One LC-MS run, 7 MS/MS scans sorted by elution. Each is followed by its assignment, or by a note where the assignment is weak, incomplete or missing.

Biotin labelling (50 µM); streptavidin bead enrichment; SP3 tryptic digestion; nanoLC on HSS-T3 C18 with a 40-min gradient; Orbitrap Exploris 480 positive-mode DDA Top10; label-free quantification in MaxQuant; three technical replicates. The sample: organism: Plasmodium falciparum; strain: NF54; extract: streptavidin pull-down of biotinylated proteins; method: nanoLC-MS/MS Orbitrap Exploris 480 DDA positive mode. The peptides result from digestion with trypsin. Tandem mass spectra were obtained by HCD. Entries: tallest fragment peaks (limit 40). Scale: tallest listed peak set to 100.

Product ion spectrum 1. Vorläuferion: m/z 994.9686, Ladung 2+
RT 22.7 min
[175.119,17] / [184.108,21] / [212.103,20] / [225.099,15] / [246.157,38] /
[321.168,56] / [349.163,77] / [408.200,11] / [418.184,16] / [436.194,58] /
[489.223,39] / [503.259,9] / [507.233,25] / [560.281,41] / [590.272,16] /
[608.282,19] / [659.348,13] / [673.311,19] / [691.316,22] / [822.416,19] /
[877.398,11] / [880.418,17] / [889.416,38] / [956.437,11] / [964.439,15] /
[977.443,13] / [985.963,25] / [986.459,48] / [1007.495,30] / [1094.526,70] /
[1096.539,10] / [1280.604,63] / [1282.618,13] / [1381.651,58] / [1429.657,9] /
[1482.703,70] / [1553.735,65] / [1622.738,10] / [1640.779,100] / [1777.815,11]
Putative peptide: not identified
Measured neutral mass: 1987.923 Da

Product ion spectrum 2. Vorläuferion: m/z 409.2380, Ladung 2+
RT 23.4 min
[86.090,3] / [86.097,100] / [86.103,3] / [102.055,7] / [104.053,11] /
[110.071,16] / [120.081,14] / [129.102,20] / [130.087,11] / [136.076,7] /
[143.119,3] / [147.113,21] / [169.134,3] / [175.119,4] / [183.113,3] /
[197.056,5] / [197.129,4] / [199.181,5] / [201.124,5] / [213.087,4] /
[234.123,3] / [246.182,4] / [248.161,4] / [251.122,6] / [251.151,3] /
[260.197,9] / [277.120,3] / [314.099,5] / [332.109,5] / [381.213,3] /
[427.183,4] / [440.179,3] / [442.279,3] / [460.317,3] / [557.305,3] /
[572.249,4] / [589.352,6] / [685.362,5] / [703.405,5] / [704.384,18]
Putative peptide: IDESILK, 45% / IDESLLK, 45%
These differ only by I and L, which have the same mass.
Measured neutral mass: 816.461 Da
Annotation for the first candidate:
- y1, 147.113
- y2, 260.197
- y4, 460.317
- y5, 589.352
- y6, 704.384
- y1-H2O, 129.102
- y1-NH3, 130.087
- b4-H2O, 427.183
- a2, 201.124
- int. DES-H2O, 314.099
- int. DES, 332.109
- Imm-L/I, 86.097
- Imm-E, 102.055

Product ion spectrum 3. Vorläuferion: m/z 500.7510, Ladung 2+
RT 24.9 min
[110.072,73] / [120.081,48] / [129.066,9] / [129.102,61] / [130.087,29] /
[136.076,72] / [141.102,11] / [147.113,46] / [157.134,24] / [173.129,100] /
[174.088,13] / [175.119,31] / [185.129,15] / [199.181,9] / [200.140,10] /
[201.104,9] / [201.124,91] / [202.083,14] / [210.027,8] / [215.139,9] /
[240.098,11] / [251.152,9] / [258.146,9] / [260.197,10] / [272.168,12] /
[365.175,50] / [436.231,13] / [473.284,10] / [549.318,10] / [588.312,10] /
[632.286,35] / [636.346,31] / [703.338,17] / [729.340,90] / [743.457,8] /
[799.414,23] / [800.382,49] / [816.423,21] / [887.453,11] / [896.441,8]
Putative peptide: NSYSIFNR, 80%
Measured neutral mass: 999.487 Da
Annotation:
- y1, 175.119
- y3, 436.231
- y4, 549.318
- y5, 636.346
- y6, 799.414
- b2, 202.083
- a2, 174.088
- Imm-F, 120.081
- Imm-Y, 136.076

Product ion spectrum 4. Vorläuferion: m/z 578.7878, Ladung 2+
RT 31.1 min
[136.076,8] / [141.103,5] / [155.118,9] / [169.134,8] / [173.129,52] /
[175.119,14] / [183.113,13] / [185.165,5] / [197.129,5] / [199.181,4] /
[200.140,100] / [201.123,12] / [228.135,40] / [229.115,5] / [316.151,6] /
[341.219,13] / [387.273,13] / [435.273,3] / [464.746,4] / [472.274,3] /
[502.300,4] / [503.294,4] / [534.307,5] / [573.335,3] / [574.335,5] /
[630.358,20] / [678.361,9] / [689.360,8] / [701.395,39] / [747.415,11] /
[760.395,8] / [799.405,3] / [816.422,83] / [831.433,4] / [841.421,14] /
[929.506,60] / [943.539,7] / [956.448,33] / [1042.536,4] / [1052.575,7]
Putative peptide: NDILYDTFR, 25%
Measured neutral mass: 1155.561 Da
Annotation:
- y1, 175.119
- y8, 1042.536
- Imm-Y, 136.076

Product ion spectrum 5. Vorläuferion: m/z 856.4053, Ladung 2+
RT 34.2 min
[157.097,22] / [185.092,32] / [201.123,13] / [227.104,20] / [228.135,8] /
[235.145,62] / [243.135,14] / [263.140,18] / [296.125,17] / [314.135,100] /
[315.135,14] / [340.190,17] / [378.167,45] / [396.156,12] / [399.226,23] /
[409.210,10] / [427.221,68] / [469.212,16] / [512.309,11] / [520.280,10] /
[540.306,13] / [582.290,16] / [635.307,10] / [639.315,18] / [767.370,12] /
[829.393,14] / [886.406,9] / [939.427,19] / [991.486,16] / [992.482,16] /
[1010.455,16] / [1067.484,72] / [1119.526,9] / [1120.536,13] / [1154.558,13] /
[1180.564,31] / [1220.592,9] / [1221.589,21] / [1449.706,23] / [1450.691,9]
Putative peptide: unidentified
Measured neutral mass: 1710.796 Da

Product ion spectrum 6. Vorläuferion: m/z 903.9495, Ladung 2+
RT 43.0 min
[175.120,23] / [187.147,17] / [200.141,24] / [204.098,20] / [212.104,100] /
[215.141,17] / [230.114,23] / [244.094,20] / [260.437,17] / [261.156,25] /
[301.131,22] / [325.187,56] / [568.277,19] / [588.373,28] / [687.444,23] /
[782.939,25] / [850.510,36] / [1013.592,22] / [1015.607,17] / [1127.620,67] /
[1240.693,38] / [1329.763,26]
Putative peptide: none found
Measured neutral mass: 1805.884 Da

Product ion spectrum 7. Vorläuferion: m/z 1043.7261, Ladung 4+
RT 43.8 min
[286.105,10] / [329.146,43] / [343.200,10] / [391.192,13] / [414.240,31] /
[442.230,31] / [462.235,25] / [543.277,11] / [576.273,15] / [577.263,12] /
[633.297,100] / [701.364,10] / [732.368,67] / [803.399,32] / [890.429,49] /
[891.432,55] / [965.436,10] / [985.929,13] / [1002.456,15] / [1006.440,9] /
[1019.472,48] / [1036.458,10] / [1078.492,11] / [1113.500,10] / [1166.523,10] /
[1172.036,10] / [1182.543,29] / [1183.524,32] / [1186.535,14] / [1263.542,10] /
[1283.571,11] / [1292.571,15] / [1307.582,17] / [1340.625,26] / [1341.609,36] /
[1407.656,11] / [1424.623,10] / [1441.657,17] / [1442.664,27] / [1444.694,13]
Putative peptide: unassigned
Measured neutral mass: 4170.875 Da